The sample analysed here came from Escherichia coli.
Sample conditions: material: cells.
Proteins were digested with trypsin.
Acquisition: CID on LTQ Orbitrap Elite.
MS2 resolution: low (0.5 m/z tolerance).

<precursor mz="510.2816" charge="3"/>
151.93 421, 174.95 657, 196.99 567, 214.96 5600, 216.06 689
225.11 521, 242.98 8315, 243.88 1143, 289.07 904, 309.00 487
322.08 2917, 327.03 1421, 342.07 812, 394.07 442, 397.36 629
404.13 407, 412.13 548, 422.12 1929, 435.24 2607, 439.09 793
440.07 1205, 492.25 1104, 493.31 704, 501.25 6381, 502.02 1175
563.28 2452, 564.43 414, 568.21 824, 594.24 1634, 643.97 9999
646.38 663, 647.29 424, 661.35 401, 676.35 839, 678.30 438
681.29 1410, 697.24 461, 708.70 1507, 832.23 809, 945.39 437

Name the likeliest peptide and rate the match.
LEVNKLGEELDAAK [99%]

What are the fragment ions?
y3: 289.07
y4: 404.13
y8: 832.23
y9: 945.39
y11^2: 594.24
y12^2: 643.97
y13^2: 708.70
b2: 242.98
b3: 342.07
b6: 697.24
b10^2: 563.28
b4-NH3: 439.09
a2: 214.96